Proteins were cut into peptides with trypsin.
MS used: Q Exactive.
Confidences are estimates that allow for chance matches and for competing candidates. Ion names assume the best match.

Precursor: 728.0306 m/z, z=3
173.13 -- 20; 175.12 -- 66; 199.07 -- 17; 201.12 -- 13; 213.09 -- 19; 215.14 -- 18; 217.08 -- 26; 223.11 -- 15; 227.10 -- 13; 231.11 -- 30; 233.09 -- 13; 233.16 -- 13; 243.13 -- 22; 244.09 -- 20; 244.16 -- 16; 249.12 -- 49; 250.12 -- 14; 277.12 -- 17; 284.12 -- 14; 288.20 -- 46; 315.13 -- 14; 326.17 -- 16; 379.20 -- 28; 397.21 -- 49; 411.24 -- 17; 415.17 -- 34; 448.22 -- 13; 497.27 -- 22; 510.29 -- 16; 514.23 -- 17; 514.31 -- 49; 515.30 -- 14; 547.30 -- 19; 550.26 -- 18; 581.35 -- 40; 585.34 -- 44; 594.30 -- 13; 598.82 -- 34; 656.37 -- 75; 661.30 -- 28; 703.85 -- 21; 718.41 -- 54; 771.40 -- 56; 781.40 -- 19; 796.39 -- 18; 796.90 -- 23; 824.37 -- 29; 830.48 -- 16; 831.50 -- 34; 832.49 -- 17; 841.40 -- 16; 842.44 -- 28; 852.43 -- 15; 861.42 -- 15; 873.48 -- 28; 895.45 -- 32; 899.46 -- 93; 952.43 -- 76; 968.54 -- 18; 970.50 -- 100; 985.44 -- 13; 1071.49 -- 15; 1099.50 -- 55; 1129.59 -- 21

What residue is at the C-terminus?
It is arginine (R).

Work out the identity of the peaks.
m/z 175.12: y1 +R
m/z 288.20: y2 +I
m/z 585.34: y5 +APE
m/z 656.37: y6 +A
m/z 771.40: y7 +D
m/z 842.44: y8 +A
m/z 899.46: y9 +G
m/z 970.50: y10 +A
m/z 415.17: b3 +NYH
m/z 661.30: b5 +VF
m/z 824.37: b6 +Y
m/z 952.43: b7 +Q
m/z 1099.50: b8 +F
m/z 497.27: y4-NH3
m/z 215.14: int. EI-CO
m/z 227.10: int. PE
m/z 243.13: int. EI
m/z 244.09: int. GAD
m/z 315.13: int. AGAD

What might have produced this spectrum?
- NYHVFYQFIAGADAAPEIR (very high)

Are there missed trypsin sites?
Zero missed sites.

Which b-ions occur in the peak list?
b3, b5, b6, b7 and b8.

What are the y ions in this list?
y1, y2, y5, y6, y7, y8, y9 and y10.